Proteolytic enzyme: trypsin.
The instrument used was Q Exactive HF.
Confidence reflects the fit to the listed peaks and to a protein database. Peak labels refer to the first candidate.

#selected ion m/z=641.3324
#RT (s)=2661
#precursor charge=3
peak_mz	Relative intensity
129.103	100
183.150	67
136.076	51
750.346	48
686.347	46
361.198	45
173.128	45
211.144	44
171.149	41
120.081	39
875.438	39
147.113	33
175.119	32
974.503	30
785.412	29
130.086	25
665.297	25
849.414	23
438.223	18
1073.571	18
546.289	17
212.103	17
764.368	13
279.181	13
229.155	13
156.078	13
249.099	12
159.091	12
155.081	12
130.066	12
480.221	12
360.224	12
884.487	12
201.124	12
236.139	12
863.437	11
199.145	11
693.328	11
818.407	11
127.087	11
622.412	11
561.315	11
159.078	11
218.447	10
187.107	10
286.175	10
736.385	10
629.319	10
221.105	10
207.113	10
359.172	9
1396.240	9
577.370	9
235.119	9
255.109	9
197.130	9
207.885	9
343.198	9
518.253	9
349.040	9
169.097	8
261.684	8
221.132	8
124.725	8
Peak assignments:
  147.113 y1
  360.224 y3
  546.289 y5
  693.328 y6
  750.346 y7
  849.414 y8
  211.144 b2
  561.315 b6
  875.438 b10
  438.223 b10++
  974.503 b11
  1073.571 b12
  129.103 y1-H2O
  130.086 y1-NH3
  229.155 y2-NH3
  343.198 y3-NH3
  686.347 y7-CH4SO
  785.412 y8-CH4SO
  884.487 y9-CH4SO
  183.150 a2
First choice: PLVGGHEGAGVVVGM[Oxidation]GENVK
Conf.: almost certain, 99%
Mods: oxidation on M15
Monoisotopic mass: 1920.9727 Da
Mass error: +1.4 ppm
Share of listed intensity explained: 48%
Backbone bonds with an ion: 10 of 19
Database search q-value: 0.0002
Source protein: Alcohol dehydrogenase 1 (ADH1, P00330)
Residues the ladder does not order: P1-L2, V3-H6, E7-G10, G16-E17, N18-V19